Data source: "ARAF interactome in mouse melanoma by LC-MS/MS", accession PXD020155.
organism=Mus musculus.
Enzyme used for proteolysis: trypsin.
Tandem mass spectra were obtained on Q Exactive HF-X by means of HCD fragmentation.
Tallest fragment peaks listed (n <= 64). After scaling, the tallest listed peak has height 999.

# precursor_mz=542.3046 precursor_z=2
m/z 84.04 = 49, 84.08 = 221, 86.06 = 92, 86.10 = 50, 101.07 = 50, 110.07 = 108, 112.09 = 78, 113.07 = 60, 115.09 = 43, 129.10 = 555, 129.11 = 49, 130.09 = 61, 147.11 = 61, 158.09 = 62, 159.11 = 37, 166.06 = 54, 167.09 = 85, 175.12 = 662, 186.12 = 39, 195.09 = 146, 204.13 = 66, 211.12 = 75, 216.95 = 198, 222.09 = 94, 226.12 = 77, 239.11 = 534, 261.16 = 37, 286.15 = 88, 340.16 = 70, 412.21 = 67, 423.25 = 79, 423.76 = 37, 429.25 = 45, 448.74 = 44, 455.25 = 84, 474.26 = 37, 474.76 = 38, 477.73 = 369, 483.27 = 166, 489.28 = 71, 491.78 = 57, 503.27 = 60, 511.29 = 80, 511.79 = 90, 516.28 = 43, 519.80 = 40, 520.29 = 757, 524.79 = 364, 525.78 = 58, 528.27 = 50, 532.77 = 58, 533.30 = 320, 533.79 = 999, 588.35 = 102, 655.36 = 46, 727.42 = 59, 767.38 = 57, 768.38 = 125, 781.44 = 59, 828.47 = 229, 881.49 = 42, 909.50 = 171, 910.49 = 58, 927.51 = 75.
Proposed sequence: THTRVSVQR (prob. 99%)
Mods: none | Calculated monoisotopic mass: 1082.5945 Da | Precursor error: +0.1 ppm | Backbone bonds with an ion: 7 of 8 | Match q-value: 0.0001 | Protein: Small ribosomal subunit protein uS5 (Rps2, P25444) | Taxon: Mus musculus
Labelled peaks: {"533.79": "precursor-NH3 2+", "175.12": "y1", "239.11": "b2", "533.30": "precursor-H2O 2+", "828.47": "y7-NH3", "909.50": "b8", "483.27": "y8-NH3 2+", "110.07": "imm. H", "588.35": "y5", "286.15": "y2-NH3", "455.25": "b8 2+", "423.25": "y7 2+", "112.09": "imm. R-NH3", "211.12": "a2", "489.28": "y4", "340.16": "b3", "158.09": "y1-NH3", "781.44": "b7", "727.42": "y6-NH3", "491.78": "y8 2+", "101.07": "imm. Q", "129.11": "imm. R", "84.04": "imm. Q-NH3", "881.49": "a8"}